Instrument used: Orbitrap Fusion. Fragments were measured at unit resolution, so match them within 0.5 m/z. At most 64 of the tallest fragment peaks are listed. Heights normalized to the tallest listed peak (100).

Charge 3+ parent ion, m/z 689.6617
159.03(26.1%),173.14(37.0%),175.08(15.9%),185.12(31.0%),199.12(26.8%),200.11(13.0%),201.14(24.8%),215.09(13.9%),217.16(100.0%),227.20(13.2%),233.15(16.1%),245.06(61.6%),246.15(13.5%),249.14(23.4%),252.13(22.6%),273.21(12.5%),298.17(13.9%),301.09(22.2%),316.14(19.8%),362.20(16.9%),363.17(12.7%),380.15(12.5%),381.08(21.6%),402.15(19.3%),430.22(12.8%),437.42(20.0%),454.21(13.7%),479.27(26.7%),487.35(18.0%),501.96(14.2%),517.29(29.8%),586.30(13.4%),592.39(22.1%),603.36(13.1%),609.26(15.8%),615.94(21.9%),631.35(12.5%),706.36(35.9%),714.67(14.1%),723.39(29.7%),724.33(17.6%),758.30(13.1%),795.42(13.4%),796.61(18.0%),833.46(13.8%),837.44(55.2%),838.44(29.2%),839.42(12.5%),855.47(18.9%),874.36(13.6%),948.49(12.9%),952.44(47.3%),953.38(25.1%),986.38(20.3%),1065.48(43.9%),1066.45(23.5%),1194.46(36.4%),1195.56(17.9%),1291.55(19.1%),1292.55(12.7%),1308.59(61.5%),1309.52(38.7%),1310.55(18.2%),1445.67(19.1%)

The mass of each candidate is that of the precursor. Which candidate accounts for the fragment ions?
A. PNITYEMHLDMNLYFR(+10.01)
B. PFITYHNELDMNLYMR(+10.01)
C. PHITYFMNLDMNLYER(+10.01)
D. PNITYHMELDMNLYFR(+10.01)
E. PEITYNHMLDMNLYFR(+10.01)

Which one? B, PFITYHNELDMNLYMR(+10.01). Matches among the b and y ions: 2 for A, 19 for B, 5 for C, 2 for D and 4 for E.

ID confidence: confident
Fragment ions: y1 (185.12), a2 (217.16), b2-H2O (227.20), b2 (245.06), y2-H2O (298.17), y2 (316.14), b6++ (380.15), b7++ (437.42), y3 (479.27), b8++ (501.96), y4 (592.39), b10++ (615.94), y5 (706.36), y11++ (723.39), y6 (837.44), y6 13C (838.44), y13++ or b7-H2O (855.47), y7 (952.44), y7 13C (953.38), y8 (1065.48), y8 13C (1066.45), y9 (1194.46), y9 13C (1195.56), y10-NH3 (1291.55), y10-NH3 13C (1292.55), y10 (1308.59), y10 13C (1309.52), y11 (1445.67)